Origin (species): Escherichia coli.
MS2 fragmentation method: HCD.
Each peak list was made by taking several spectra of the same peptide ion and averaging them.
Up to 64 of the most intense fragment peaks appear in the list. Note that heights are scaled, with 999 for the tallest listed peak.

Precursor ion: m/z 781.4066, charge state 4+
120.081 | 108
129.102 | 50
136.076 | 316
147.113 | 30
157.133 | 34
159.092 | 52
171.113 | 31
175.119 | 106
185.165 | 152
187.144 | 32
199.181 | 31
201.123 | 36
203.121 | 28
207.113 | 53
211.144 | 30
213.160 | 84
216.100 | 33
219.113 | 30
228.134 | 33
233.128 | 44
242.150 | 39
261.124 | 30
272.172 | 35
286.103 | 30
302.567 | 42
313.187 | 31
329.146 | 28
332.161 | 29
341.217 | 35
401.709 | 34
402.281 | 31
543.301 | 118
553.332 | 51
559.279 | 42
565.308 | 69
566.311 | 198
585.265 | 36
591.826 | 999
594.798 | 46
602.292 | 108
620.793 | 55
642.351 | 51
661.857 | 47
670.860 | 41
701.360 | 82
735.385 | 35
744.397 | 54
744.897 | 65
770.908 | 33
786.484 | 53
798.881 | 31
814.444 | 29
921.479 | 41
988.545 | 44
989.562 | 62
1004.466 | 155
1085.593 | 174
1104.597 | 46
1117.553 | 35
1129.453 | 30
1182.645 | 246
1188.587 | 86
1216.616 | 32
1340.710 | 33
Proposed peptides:
  VIPYAGN[Deamidated]VVTSDIAYAFGTPPSDAEAIKVR - 90%
Formula: C142H220N34O45; Monoisotopic mass: 3121.5972 Da; Share of listed intensity explained: 61%; Cleavages seen: 10 of 29; Protein: Cell division protein FtsA (ftsA, P0ABH0); Location: 231-260; Organism: Escherichia coli; Stretches of unproven order: V1-I2, P3-A16, S22-D23, A24-I27, K28-V29
What each peak is: 175.119 is y1 | 402.281 is y3 | 786.484 is y7 | 988.545 is y9 | 1085.593 is y10 | 543.301 is y10 2+ | 1182.645 is y11 | 591.826 is y11 2+ | 642.351 is y12 2+ | 1340.710 is y13 | 670.860 is y13 2+ | 744.397 is y14 2+ | 213.160 is b2 | 661.857 is y13-H2O 2+ | 735.385 is y14-H2O 2+ | 770.908 is y15-H2O 2+ | 185.165 is a2 | 201.123 is int. VT | 211.144 is int. IP | 219.113 is int. AF | 233.128 is int. PY-CO | 261.124 is int. PY | 332.161 is int. PYA | 120.081 is Imm-F | 136.076 is Imm-Y | 744.897 is y14 2+ isotope